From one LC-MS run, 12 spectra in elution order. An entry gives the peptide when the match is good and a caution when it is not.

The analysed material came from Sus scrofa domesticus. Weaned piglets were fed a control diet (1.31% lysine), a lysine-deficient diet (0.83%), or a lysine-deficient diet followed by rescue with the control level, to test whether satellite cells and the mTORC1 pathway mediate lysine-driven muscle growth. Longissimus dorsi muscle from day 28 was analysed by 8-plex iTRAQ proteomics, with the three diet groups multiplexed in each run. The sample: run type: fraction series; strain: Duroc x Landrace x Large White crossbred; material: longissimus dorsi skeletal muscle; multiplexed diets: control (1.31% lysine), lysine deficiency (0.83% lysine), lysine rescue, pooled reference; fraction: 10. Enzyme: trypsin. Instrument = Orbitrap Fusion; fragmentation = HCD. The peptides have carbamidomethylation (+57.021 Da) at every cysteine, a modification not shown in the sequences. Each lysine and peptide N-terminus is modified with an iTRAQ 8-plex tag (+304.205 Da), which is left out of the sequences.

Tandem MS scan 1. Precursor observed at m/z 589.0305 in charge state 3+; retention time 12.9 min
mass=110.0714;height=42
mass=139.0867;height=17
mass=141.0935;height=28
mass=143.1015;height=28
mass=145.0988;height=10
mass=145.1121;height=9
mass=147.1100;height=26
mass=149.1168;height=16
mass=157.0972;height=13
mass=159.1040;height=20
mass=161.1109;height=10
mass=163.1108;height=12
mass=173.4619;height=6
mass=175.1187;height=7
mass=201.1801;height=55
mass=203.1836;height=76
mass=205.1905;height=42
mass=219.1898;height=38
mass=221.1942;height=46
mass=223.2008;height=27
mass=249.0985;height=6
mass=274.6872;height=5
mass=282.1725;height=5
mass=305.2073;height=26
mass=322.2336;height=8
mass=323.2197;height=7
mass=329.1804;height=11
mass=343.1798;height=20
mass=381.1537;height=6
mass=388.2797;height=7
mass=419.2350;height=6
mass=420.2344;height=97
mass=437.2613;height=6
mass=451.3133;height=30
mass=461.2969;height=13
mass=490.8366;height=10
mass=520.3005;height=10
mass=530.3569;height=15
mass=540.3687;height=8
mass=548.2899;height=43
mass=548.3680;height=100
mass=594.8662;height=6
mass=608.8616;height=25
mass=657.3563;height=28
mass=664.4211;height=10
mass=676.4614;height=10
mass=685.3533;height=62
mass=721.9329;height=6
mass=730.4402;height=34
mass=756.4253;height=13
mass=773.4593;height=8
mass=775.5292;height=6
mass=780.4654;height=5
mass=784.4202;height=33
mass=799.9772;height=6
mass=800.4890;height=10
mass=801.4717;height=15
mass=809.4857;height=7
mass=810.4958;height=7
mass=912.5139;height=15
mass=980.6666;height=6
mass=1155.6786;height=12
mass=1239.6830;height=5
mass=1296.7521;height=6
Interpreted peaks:
451.3133,y1 +K
548.3680,y2 +P
274.6872,y2^2
980.6666,y3 +K
490.8366,y3^2
540.3687,y4^2 +V
420.2344,b1 +D
548.2899,b2 +Q
685.3533,b3 +H
343.1798,b3^2
784.4202,b4 +V
608.8616,b5^2 +K
530.3569,y2-H2O
664.4211,y6-NH3^2
1296.7521,b6-NH3
520.3005,a2
657.3563,a3
756.4253,a4
110.0714,imm H
Ranked matches:
1. DQHVKPK picked at isotope +1: 0.99
Mods: only the fixed ones
Explained intensity: 43%
Backbone bonds with an ion: 6 of 6
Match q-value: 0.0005
Residues the ladder does not order: none

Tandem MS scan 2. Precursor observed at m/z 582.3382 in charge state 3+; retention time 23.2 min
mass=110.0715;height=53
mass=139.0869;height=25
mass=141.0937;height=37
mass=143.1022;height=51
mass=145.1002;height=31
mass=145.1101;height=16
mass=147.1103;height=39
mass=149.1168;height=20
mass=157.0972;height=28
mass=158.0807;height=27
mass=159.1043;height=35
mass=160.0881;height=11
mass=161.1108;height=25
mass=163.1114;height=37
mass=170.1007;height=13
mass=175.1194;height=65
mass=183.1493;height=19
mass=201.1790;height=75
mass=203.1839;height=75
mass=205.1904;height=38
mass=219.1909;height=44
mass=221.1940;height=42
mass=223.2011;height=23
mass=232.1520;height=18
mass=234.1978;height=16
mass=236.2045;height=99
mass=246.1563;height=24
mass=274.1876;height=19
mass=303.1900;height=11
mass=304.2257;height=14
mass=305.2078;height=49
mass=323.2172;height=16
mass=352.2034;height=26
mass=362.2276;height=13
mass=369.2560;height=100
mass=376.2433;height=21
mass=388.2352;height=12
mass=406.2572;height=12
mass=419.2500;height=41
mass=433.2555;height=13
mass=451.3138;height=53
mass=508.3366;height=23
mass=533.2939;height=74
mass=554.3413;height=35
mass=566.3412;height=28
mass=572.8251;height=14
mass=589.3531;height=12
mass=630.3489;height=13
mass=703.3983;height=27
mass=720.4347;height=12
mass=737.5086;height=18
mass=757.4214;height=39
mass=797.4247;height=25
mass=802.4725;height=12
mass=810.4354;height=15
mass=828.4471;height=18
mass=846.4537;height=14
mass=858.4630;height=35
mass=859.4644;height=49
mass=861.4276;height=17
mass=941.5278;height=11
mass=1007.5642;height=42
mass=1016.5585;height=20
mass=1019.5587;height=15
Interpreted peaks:
451.3138,y1 +K
566.3412,y2 +D
703.3983,y3 +H
352.2034,y3^2
802.4725,y4 +V
419.2500,b1 +N
533.2939,b2 +N
630.3489,b3 +P
828.4471,b5 +PT
941.5278,b6 +I
810.4354,b5-H2O
110.0715,imm H
305.2078,intact tag
Ranked matches:
1. NNPPTIVHDK picked at isotope +2: 0.99
Mods: only the fixed ones
Explained intensity: 21%
Backbone bonds with an ion: 8 of 9
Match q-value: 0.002
Residues the ladder does not order: P4-T5

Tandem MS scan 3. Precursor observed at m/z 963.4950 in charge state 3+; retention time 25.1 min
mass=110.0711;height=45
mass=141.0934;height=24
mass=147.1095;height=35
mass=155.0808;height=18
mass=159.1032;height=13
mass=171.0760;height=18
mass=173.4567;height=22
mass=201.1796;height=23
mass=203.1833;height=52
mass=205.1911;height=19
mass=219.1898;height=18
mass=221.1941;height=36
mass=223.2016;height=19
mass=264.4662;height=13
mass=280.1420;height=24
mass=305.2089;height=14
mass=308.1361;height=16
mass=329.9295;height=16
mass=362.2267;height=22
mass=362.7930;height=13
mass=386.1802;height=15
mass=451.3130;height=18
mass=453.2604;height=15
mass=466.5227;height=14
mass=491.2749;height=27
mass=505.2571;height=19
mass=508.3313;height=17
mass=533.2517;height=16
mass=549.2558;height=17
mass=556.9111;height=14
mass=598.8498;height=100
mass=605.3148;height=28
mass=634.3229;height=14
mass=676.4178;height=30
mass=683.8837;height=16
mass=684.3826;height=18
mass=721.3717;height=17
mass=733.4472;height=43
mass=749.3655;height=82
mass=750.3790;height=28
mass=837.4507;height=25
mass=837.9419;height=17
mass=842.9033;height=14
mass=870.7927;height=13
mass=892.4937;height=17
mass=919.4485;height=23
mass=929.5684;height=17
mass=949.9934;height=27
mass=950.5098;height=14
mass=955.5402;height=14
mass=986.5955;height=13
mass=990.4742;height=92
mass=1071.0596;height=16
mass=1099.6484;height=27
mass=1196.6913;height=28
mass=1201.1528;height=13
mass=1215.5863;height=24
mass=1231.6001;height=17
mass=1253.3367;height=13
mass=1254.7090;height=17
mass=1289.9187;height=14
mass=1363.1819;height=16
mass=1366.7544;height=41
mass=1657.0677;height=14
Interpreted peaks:
451.3130,y1 +K
508.3313,y2 +G
676.4178,y4 +PA
733.4472,y5 +G
929.5684,y7 +PV
986.5955,y8 +G
1099.6484,y9 +P[+15.9949]
1196.6913,y10 +P
598.8498,y10^2
1366.7544,y12 +P[+15.9949]G
683.8837,y12^2
837.4507,y15^2 +P[+15.9949]GH
949.9934,y18^2 +PGA
491.2749,b2 +GE
605.3148,b3 +N
749.3655,b5 +GS
919.4485,b7 +P[+15.9949]G
990.4742,b8 +A
1215.5863,b11 +PGA
721.3717,a5
155.0808,PG internal
171.0760,P[+15.9949]G internal
308.1361,P[+15.9949]GH internal
110.0711,imm H
305.2089,intact tag
684.3826,y12^2 isotope
Ranked matches:
1. GENGSP[+15.9949]GAPGAP[+15.9949]GHP[+15.9949]GPP[+15.9949]GPVGPAGK: 0.70

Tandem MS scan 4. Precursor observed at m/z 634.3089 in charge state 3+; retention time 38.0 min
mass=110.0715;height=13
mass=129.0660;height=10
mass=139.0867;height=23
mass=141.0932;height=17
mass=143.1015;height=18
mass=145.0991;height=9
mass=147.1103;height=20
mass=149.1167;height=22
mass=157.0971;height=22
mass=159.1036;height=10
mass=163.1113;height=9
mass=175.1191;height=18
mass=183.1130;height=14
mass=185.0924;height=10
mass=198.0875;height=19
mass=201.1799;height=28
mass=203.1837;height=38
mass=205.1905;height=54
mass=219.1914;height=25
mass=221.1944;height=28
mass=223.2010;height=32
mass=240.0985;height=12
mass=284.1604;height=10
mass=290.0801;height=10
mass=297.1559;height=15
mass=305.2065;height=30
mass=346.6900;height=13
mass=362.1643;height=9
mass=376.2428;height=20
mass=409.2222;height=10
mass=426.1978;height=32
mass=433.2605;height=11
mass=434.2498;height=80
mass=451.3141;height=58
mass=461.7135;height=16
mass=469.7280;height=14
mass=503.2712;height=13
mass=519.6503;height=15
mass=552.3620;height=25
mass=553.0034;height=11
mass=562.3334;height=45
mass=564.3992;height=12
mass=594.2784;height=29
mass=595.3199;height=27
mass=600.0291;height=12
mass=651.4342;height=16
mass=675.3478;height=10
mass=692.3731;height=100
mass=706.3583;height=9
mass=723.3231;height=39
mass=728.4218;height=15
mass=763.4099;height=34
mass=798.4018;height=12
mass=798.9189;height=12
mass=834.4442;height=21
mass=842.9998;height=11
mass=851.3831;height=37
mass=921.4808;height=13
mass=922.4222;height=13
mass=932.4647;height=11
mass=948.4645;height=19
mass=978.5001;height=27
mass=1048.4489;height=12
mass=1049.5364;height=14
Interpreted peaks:
175.1191,y1 +R
409.2222,y3 +FS
595.3199,y5 +SV
692.3731,y6 +P
346.6900,y6^2
763.4099,y7 +A
834.4442,y8 +A
921.4808,y9 +S
978.5001,y10 +G
1049.5364,y11 +A
434.2498,b1 +E
594.2784,b2 +C
723.3231,b3 +E
851.3831,b4 +Q
922.4222,b5 +A
675.3478,y6-NH3
284.1604,PSV internal
Ranked matches:
1. ECEQAGSAAPSVFSR picked at isotope +1: 0.99
Mods: only the fixed ones
Explained intensity: 35%
Backbone bonds with an ion: 12 of 14
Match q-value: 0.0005
Residues the ladder does not order: S11-V12, F13-S14

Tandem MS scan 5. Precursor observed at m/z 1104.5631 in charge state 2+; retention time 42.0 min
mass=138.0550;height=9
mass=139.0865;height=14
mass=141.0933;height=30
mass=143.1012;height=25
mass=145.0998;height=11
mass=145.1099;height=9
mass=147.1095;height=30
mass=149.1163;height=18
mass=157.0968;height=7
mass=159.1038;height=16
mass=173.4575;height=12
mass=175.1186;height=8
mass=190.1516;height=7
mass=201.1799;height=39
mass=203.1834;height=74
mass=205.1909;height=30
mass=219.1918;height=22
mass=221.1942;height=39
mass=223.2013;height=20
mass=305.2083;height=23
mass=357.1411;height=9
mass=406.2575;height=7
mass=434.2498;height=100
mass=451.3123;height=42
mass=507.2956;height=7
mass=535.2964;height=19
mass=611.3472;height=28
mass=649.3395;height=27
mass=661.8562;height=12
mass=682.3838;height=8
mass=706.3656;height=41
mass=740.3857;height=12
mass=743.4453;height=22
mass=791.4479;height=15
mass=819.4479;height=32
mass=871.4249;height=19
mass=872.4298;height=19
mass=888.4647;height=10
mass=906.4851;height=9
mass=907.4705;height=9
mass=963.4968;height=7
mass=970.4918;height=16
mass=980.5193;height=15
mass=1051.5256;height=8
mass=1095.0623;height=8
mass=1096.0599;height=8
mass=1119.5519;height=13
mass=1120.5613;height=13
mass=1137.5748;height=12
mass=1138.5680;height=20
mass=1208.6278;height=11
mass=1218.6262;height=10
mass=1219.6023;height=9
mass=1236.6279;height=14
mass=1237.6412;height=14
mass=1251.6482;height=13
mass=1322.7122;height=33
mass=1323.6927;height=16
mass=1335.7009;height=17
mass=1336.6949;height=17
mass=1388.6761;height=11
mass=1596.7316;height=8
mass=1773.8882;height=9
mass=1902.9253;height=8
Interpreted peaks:
451.3123,y1 +K
611.3472,y2 +C
740.3857,y3 +E
871.4249,y4 +M
970.4918,y5 +V
434.2498,b1 +E
535.2964,b2 +T
649.3395,b3 +N
706.3656,b4 +G
819.4479,b5 +L
906.4851,b6 +S
963.4968,b7 +G
1137.5748,b9 +SS
1236.6279,b10 +V
1335.7009,b11 +V
1138.5680,y7-H2O
888.4647,b6-H2O
1119.5519,b9-H2O
1120.5613,b9-NH3
1218.6262,b10-H2O
1219.6023,b10-NH3
406.2575,a1
507.2956,a2
791.4479,a5
1208.6278,a10
1095.0623,parent-NH3^2
305.2083,intact tag
872.4298,y4 isotope
1237.6412,b10 isotope
1336.6949,b11 isotope
Ranked matches:
1. ETNGLSGSSVVMECK picked at isotope +2: 0.99
Mods: only the fixed ones
Explained intensity: 49%
Backbone bonds with an ion: 13 of 14
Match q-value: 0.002
Source protein: Titin (A0A480SN35)
Organism: Sus scrofa
Residues the ladder does not order: none

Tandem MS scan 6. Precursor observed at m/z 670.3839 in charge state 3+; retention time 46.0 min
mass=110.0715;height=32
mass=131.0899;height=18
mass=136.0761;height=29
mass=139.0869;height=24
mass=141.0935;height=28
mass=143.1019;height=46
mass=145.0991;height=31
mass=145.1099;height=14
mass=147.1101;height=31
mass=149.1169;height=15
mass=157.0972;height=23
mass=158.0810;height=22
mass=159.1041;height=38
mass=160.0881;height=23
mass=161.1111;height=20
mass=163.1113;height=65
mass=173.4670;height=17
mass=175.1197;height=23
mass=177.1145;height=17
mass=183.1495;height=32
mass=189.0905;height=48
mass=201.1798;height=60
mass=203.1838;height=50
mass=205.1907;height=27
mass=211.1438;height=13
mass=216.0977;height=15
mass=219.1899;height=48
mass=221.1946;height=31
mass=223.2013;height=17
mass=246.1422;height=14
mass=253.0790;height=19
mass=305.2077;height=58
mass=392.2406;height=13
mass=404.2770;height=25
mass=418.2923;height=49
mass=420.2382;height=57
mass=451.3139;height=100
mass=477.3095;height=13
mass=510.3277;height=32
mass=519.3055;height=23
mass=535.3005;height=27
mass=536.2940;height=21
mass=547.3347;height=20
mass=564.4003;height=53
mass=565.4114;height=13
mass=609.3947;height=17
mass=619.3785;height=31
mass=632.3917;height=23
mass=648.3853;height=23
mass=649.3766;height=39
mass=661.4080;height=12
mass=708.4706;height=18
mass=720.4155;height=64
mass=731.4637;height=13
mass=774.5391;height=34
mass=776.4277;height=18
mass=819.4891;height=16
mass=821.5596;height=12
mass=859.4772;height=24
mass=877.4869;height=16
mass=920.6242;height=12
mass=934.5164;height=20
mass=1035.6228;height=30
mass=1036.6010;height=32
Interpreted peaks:
451.3139,y1 +K
564.4003,y2 +L
774.5391,y4 +PI
392.2406,b1 +S
536.2940,b3 +GS
649.3766,b4 +L
720.4155,b5 +A
819.4891,b6 +V
934.5164,b7 +D
Ranked matches:
1. SGSLAVDNADPILK picked at isotope +1: 0.50
2. SGSLAVDN[+0.9840]ADPILK: 0.45
The 1 Da shift has two readings: isotope or deamidation.

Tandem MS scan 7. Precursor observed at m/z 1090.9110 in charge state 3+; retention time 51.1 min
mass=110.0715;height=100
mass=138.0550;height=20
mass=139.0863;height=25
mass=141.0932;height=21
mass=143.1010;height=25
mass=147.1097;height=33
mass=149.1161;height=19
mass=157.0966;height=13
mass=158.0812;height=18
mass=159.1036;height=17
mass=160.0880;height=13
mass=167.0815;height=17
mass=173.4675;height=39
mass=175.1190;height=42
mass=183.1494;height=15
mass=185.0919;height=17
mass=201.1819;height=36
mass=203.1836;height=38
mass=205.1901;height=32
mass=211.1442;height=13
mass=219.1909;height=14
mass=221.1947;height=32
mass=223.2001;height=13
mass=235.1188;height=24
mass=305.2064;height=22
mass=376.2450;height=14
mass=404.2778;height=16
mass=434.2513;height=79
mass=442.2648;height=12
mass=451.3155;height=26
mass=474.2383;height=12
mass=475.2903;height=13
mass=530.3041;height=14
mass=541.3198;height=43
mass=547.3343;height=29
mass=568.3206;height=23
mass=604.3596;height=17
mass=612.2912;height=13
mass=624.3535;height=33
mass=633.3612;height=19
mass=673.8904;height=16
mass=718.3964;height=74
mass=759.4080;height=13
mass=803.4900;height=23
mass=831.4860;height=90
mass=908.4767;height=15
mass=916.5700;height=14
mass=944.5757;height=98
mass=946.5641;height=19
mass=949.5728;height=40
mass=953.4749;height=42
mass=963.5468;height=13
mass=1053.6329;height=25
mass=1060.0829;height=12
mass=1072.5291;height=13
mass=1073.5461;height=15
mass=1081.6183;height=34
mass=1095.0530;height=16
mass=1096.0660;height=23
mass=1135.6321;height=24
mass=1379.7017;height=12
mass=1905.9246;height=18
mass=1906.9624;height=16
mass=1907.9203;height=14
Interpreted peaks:
175.1190,y1 +R
949.5728,y5
475.2903,y5^2
1135.6321,y7 +AD
568.3206,y7^2
1379.7017,y9 +ED
1905.9246,y14
953.4749,y14^2
1095.0530,y17^2 +PSV
434.2513,b1 +E
547.3343,b2 +I
604.3596,b3 +G
718.3964,b4 +N
831.4860,b5 +L
944.5757,b6 +L
1081.6183,b7 +H
541.3198,b7^2
633.3612,b9^2 +PS
624.3535,b9-H2O^2
673.8904,b10-H2O^2
803.4900,a5
916.5700,a6
1053.6329,a7
157.0966,PS-CO internal
167.0815,PS-H2O internal
183.1494,PI-CO internal
185.0919,PS internal
211.1442,PI internal
235.1188,HP internal
110.0715,imm H
Ranked matches:
1. EIGNLLHPSVPISNDEDADNKVER picked at isotope +1: 0.99
Mods: only the fixed ones
Explained intensity: 60%
Backbone bonds with an ion: 13 of 23
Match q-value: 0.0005
Residues the ladder does not order: P8-S9, P11-D15, E16-D17, A18-D19, N20-E23

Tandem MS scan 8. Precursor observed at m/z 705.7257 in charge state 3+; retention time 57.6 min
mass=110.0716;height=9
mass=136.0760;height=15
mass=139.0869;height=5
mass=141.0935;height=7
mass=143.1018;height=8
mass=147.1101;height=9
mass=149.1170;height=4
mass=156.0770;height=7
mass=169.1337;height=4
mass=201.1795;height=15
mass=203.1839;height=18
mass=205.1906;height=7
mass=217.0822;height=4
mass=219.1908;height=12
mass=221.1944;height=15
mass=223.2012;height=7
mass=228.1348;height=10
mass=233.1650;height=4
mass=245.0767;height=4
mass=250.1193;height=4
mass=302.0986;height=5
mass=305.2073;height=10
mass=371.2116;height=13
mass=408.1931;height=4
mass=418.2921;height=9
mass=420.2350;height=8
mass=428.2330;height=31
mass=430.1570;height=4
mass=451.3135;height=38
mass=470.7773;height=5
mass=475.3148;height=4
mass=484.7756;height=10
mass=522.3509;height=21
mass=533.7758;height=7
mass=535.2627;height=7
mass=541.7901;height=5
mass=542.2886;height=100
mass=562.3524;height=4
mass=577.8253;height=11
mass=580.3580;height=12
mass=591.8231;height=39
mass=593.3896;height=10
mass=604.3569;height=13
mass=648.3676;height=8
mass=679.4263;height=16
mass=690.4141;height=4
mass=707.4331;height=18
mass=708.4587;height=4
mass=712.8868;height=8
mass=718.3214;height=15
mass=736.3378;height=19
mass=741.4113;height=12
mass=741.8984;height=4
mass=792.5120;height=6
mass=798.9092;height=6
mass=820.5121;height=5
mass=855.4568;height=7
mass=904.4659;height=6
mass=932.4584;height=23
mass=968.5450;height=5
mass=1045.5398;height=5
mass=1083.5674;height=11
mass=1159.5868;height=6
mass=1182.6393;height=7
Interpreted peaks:
451.3135,y1 +K
580.3580,y2 +E
679.4263,y3 +V
792.5120,y4 +I
420.2350,b1 +D
535.2627,b2 +D
736.3378,b5 +GGS
932.4584,b7 +PV
1045.5398,b8 +I
1159.5868,b9 +N
562.3524,y2-H2O
718.3214,b5-H2O
904.4659,a7
136.0760,imm Y
Ranked matches:
1. DDGGSPVINYIVEK picked at isotope +1: 0.99
Mods: only the fixed ones
Explained intensity: 24%
Backbone bonds with an ion: 10 of 13
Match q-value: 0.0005
Residues the ladder does not order: G3-S5, P6-V7

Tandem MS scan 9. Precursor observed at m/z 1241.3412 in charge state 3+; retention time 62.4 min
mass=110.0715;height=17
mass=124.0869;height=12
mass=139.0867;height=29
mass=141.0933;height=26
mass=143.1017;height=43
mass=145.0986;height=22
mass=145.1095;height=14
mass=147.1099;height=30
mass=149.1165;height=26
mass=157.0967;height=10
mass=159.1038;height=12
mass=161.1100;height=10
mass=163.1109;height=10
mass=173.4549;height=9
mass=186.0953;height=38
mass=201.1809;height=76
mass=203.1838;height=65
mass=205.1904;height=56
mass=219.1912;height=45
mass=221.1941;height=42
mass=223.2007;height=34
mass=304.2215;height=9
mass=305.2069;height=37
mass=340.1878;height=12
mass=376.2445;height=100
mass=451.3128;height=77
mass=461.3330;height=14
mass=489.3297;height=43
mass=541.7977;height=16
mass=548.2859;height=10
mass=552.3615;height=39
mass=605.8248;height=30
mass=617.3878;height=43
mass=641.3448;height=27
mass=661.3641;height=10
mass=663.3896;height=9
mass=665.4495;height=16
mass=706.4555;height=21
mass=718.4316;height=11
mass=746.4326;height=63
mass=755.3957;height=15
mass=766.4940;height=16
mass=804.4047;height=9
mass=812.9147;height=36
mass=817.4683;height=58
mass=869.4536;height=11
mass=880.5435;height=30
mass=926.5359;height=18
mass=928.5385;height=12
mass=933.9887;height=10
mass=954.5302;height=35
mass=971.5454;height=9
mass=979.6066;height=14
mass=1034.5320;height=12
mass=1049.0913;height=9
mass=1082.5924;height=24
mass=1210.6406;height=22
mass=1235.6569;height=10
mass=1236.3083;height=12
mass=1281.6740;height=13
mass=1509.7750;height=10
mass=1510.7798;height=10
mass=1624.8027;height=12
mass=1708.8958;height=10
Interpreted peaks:
451.3128,y1 +K
552.3615,y2 +T
665.4495,y3 +L
766.4940,y4 +T
880.5435,y5 +N
979.6066,y6 +V
706.4555,y7^2 +K
928.5385,y11^2
1049.0913,y13^2 +LQ
376.2445,b1 +A
489.3297,b2 +L
617.3878,b3 +Q
746.4326,b4 +E
817.4683,b5 +A
954.5302,b6 +H
1082.5924,b7 +Q
541.7977,b7^2
1210.6406,b8 +Q
605.8248,b8^2
1281.6740,b9 +A
641.3448,b9^2
1509.7750,b11 +LD
755.3957,b11^2
1624.8027,b12 +D
812.9147,b12^2
869.4536,b13^2 +L
804.4047,b12-NH3^2
461.3330,a2
718.4316,a4
926.5359,a6
110.0715,imm H
1510.7798,b11 isotope
Ranked matches:
1. ALQEAHQQALDDLQAEEDKVNTLTK picked at isotope +1: 0.90
Mods: only the fixed ones
Explained intensity: 53%
Backbone bonds with an ion: 20 of 24
Residues the ladder does not order: L10-D11, A15-D18

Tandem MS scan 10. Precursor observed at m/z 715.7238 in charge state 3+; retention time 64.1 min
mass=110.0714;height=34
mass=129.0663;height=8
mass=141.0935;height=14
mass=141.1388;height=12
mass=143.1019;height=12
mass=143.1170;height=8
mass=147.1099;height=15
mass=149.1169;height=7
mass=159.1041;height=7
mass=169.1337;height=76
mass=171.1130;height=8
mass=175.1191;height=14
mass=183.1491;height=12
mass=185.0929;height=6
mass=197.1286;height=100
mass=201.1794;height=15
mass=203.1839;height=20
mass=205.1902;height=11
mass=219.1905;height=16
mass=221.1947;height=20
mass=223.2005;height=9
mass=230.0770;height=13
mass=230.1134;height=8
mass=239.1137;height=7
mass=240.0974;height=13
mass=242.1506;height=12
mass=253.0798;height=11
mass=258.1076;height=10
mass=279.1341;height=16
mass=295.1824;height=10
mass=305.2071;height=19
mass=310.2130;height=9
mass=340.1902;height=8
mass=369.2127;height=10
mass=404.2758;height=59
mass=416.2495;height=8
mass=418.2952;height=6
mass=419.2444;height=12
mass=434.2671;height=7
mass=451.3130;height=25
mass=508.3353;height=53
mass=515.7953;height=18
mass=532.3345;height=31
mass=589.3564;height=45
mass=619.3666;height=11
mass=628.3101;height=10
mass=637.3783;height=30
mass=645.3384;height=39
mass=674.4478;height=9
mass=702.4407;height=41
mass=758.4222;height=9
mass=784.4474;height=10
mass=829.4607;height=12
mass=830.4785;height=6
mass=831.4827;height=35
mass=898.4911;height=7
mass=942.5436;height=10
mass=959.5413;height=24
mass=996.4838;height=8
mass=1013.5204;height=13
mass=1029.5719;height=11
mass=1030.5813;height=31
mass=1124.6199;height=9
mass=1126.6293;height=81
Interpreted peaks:
451.3130,y1 +K
508.3353,y2 +G
637.3783,y3 +E
784.4474,y4 +F
898.4911,y5 +N
1013.5204,y6 +D
404.2758,b1 +V
532.3345,b2 +Q
589.3564,b3 +G
702.4407,b4 +L
831.4827,b5 +E
959.5413,b6 +Q
1030.5813,b7 +A
619.3666,y3-H2O
996.4838,y6-NH3
674.4478,a4
Ranked matches:
1. VQGLEQAVDNFEGK picked at isotope +3: 0.99
Mods: only the fixed ones
Explained intensity: 35%
Backbone bonds with an ion: 13 of 13
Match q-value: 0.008
Source protein: BAG family molecular chaperone regulator 3 (BAG3, A0A0B8RTW8)
Organism: Sus scrofa
Residues the ladder does not order: none

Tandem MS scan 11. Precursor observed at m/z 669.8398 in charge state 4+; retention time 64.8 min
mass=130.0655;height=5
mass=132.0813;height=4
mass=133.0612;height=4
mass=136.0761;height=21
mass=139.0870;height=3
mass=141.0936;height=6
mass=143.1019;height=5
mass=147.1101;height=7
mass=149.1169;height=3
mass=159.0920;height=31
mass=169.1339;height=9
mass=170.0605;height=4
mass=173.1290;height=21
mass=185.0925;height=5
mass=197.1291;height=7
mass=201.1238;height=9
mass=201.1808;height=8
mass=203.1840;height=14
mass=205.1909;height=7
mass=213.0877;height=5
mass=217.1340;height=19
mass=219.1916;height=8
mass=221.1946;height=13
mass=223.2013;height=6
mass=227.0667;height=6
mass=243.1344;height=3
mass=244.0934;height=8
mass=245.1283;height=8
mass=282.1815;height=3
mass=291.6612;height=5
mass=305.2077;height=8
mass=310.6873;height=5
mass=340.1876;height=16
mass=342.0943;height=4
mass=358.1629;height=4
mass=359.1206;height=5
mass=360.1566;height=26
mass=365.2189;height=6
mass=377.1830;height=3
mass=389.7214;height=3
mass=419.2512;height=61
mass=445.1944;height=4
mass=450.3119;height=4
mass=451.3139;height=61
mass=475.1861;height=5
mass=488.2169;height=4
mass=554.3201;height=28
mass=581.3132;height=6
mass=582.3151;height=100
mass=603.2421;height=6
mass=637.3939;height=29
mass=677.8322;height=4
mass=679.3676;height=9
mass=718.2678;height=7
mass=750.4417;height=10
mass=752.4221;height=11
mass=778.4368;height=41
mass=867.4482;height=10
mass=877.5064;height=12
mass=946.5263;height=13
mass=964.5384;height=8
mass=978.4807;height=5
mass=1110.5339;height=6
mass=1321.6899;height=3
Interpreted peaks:
451.3139,y1 +K
637.3939,y2 +W
752.4221,y3 +D
867.4482,y4 +D
1110.5339,y6 +DQ
677.8322,y8^2 +PF
419.2512,b1 +N
582.3151,b2 +Y
679.3676,b3 +P
778.4368,b4 +V
877.5064,b5 +V
964.5384,b6 +S
1321.6899,b9 +IED
310.6873,y2-NH3^2
978.4807,y5-NH3
946.5263,b6-H2O
554.3201,a2
750.4417,a4
169.1339,PV-CO internal
173.1290,SI-CO internal
185.0925,DP-CO internal
197.1291,PV internal
201.1238,SI internal
213.0877,DP internal
217.1340,PF-CO internal
243.1344,IE internal
244.0934,DQ internal
245.1283,PF internal
359.1206,DQD internal
360.1566,DPF internal
445.1944,SIED internal
603.2421,PFDQD internal
718.2678,PFDQDD internal
136.0761,imm Y
159.0920,imm W
Ranked matches:
1. NYPVVSIEDPFDQDDWK picked at isotope +1: 0.99
Mods: only the fixed ones
Explained intensity: 78%
Backbone bonds with an ion: 12 of 16
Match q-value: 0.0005
Residues the ladder does not order: I7-D9, P10-F11, D12-Q13

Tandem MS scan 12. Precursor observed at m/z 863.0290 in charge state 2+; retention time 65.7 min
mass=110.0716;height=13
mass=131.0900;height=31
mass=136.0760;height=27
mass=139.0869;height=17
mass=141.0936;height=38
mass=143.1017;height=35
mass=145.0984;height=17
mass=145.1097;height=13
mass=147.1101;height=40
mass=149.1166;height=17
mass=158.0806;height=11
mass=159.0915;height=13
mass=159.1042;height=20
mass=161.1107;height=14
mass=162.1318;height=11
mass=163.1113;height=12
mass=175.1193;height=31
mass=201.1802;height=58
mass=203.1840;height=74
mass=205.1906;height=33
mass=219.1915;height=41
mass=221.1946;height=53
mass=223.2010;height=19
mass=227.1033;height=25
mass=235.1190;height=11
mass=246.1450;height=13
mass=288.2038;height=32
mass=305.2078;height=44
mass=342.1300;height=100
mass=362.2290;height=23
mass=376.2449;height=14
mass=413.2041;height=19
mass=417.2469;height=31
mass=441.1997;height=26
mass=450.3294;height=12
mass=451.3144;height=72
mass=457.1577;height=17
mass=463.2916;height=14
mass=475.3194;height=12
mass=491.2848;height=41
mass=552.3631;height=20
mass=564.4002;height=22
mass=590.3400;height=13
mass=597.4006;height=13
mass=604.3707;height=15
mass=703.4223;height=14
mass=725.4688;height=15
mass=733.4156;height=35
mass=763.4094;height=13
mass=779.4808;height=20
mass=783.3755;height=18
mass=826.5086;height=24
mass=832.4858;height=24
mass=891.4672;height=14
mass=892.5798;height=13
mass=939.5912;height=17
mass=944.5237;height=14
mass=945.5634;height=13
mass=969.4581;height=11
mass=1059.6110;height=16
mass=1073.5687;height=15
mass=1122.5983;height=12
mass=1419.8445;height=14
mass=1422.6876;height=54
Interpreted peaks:
451.3144,y1 +K
552.3631,y2 +T
779.4808,y4 +NI
892.5798,y5 +I
491.2848,b1 +W
604.3707,b2 +L
733.4156,b3 +E
832.4858,b4 +V
945.5634,b5 +I
1059.6110,b6 +N
463.2916,a1
159.0915,imm W
305.2078,intact tag
Ranked matches:
1. WLEVINITK picked at isotope +1: 0.99
Mods: only the fixed ones
Explained intensity: 22%
Backbone bonds with an ion: 8 of 8
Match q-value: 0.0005
Residues the ladder does not order: none